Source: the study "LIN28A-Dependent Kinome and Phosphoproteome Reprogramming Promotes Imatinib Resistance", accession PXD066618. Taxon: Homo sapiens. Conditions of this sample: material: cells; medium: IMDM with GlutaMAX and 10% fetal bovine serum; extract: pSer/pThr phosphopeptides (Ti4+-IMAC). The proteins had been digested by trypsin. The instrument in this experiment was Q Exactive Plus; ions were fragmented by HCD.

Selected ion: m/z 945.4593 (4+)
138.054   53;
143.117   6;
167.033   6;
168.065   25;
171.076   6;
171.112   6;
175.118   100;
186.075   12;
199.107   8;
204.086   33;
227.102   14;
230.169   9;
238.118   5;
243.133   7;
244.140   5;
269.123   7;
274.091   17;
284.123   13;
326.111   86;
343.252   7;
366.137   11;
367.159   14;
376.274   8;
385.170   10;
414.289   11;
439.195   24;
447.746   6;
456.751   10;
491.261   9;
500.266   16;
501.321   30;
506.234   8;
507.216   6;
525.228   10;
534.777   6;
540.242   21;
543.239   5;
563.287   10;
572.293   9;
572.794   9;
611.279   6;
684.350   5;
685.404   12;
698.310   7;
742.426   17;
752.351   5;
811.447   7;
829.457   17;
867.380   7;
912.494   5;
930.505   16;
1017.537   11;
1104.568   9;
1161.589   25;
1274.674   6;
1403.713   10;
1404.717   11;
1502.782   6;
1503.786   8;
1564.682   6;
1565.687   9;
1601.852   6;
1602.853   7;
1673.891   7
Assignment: (tmt)-LASPSGSTSSGLEVVAPEGTSAPGGGPGTLDDSATIC(triox)R
Certainty: probable
Formula: C152[13C]4H257N42[15N]O63S | Theoretical neutral mass: 3777.8054 Da | Precursor error: +0.7 ppm | Protein: Transcription intermediary factor 1-beta (TRIM28, Q13263) | Location: 592-629 | Protein's organism: Homo sapiens | Observed mass: 3777.808 Da | Order not shown by the fragments: P4-S5, A16-A22, P23-D32
Explained peaks: [(143.117, "GL-CO internal"), (171.112, "GL internal"), (175.118, "y1"), (199.107, "PE-CO internal"), (227.102, "PE internal"), (230.169, "whole tag"), (243.133, "LE internal"), (269.123, "PGGG internal"), (284.123, "PEG internal"), (326.111, "y2"), (343.252, "b1"), (385.170, "PEGT internal"), (414.289, "b2"), (439.195, "y3"), (501.321, "b3"), (540.242, "y4"), (543.239, "PEGTSA internal"), (611.279, "y5"), (685.404, "b5"), (698.310, "y6"), (742.426, "b6"), (811.447, "b7-H2O"), (829.457, "b7"), (912.494, "b8-H2O"), (930.505, "b8"), (1017.537, "b9"), (1104.568, "b10"), (1161.589, "b11"), (1274.674, "b12"), (1403.713, "b13"), (1404.717, "b13 13C"), (1502.782, "b14"), (1503.786, "b14 13C"), (1564.682, "y16"), (1565.687, "y16 13C"), (1601.852, "b15"), (1602.853, "b15 13C")]